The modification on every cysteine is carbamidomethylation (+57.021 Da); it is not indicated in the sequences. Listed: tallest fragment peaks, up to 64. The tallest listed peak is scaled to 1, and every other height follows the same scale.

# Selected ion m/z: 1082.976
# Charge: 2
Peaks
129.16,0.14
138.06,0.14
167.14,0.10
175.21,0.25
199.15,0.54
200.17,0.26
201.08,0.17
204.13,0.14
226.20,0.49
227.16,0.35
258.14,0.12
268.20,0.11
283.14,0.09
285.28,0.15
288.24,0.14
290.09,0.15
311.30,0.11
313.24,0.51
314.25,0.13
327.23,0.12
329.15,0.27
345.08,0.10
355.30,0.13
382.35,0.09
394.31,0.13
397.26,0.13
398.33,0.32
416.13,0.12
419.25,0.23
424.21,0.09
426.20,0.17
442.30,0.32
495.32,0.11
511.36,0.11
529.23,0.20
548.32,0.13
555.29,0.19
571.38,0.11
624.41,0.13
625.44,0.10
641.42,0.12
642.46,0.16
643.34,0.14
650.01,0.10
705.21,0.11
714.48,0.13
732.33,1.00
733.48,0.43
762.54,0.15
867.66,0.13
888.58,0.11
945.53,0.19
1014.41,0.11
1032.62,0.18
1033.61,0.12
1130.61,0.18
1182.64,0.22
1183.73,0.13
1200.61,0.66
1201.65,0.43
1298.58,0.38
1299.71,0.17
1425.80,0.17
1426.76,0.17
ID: LIAGAESPQPASGSS(ph)PSEEDR (good, 95%)
PTMs: phosphorylation on S15
Monoisotopic mass: 2163.9321 Da
Explained intensity: 51%
Cleavages seen: 12 of 20
Protein: Protein kinase C epsilon type (PRKCE, Q02156)
Precursor neutral mass: 2163.937 Da
Assigned peaks: 732.33 -> y6+, 1200.61 -> y12-H3PO4+, 199.15 -> a2+, 733.48 -> y6+ 13C, 1298.58 -> y12+, 398.33 -> a5+, 175.21 -> y1+, 419.25 -> y3+, 945.53 -> y9-H3PO4+, 555.29 -> b6+, 1130.61 -> y10+, 1032.62 -> y10-H3PO4+, 1426.76 -> y13+, 1425.80 -> y14-H3PO4+, 1299.71 -> y12+ 13C, 426.20 -> b5+, 642.46 -> b7+, 290.09 -> y2+, 762.54 -> y14++, 624.41 -> b7-H2O+, 548.32 -> y4+, 355.30 -> b4+, 867.66 -> b9+, 327.23 -> a4+, 1033.61 -> y10-H3PO4+ 13C, 888.58 -> y8-H3PO4+, 650.01 -> y12++

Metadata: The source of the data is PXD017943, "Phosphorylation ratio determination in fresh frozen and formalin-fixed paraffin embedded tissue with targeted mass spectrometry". The material is from Homo sapiens. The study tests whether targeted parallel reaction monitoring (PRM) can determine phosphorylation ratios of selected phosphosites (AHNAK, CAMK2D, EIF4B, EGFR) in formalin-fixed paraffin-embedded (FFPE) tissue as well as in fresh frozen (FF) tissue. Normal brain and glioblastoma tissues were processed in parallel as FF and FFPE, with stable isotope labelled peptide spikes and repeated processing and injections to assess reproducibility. Sample details: material: fresh frozen brain tissue; clinical group: normal brain. Spectrometer: Orbitrap Fusion Lumos. Fragment m/z values are accurate only to about 0.5.